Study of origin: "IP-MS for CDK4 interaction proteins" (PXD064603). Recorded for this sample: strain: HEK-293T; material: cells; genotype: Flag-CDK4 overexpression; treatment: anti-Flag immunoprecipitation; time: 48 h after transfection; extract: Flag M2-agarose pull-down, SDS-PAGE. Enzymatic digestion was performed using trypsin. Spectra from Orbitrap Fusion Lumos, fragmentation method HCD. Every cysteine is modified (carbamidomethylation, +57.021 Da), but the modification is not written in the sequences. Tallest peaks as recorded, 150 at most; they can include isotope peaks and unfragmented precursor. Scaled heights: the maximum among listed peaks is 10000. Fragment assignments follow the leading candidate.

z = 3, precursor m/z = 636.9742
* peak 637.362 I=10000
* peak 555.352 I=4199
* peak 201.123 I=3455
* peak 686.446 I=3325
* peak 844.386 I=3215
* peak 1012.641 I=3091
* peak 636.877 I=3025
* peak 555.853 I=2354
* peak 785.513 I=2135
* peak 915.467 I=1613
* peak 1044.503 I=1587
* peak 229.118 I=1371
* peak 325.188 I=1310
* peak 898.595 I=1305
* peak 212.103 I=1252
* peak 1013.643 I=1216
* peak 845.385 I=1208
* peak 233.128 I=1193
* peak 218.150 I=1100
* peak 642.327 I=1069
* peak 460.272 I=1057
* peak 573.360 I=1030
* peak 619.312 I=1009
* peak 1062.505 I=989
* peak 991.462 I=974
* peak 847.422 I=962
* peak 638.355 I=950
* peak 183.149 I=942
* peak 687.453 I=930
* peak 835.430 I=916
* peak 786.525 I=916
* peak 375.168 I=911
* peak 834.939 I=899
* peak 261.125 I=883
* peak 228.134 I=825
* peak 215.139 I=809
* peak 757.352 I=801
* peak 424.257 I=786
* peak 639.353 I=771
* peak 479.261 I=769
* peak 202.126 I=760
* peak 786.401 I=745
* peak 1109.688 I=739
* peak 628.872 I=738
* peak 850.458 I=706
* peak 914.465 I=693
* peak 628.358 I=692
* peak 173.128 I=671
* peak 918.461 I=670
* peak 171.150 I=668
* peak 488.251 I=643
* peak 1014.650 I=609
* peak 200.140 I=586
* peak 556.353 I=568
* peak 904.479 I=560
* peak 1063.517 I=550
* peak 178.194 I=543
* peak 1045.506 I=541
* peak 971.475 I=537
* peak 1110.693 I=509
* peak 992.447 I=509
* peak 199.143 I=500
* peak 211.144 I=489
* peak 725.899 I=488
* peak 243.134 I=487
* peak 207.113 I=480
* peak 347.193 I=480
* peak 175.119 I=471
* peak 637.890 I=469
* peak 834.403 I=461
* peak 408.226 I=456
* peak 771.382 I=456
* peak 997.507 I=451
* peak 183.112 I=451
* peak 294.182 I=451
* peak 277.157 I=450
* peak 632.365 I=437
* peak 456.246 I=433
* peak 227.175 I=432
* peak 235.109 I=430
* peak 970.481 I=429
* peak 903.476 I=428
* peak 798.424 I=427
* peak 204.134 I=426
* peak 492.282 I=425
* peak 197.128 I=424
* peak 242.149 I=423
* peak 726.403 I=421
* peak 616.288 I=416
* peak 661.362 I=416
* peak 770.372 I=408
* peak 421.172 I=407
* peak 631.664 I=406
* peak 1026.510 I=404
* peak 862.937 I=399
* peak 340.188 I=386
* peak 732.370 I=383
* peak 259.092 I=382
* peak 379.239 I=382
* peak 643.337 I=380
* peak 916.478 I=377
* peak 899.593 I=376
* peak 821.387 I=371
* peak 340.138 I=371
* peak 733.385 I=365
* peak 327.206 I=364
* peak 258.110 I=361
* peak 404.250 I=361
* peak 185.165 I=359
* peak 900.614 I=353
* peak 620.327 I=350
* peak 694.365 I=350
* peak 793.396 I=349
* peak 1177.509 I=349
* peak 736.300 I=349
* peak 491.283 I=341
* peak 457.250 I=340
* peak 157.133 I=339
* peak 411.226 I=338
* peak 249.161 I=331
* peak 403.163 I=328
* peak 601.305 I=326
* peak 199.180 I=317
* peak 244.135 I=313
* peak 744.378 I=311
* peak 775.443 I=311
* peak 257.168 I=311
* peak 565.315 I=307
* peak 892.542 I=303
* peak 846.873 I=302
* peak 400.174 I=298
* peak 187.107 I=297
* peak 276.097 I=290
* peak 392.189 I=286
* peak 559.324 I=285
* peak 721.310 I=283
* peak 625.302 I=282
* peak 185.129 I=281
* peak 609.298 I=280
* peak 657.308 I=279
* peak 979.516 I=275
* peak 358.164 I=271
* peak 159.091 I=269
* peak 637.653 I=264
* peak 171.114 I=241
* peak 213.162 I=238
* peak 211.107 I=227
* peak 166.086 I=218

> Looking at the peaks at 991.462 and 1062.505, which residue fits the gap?
The gap is 71.043, which matches alanine (A), residue mass 71.037.

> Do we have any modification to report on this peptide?
None to report.

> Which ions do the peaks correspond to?
294.182	y2+
408.226	y3+
479.261	y4+
642.327	y5+
757.352	y6+
844.386	y7+
991.462	y8+
1062.505	y9+
1177.509	y10+
199.143	b2+
327.206	b3+
456.246	b4+
619.312	b5+
847.422	b7+
918.461	b8+
277.157	y2-NH3+
625.302	y5-NH3+
846.873	y14-H2O++
601.305	b5-H2O+
171.150	a2+
845.385	y7+ iso1
1063.517	y9+ iso1

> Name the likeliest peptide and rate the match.
VVQEYIDAFSDYANFK
Estimated confidence: almost certain